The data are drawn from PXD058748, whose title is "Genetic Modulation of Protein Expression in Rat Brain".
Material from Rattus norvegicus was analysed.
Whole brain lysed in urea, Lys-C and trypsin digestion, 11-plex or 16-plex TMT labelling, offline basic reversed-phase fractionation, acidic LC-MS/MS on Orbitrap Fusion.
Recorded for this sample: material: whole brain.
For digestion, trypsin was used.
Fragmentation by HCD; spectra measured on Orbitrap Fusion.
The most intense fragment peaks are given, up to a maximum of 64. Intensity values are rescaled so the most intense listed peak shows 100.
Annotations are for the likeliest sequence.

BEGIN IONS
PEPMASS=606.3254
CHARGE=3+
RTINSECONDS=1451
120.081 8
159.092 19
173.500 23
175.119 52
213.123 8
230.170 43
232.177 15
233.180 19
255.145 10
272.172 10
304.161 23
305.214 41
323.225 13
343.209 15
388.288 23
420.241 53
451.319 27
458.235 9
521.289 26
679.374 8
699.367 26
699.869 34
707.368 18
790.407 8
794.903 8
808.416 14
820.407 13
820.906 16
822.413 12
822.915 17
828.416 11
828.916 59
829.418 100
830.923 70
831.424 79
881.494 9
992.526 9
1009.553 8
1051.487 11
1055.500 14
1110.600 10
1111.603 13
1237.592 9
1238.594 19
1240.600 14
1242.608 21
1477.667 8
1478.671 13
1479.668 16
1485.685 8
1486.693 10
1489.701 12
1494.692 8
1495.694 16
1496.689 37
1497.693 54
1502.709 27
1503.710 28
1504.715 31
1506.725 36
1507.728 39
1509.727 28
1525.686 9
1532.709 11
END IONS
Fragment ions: 175.119 y1, 881.494 y4, 1009.553 y5, 1110.600 y6, 699.367 y8(2+), 420.241 b1, 521.289 b2, 707.368 b3, 808.416 b4, 992.526 y5-NH3, 790.407 b4-H2O, 679.374 a3, 159.092 imm W, 305.214 whole tag, 699.869 y8(2+)+i, 1111.603 y6+i
Peptide: [TMTpro]-DTWTQC[Carbamidomethyl]NK[TMTpro]R
Match confidence: very high
Molecular formula: C65[13C]14H127N19[15N]4O23S | Precursor error: -0.2 ppm | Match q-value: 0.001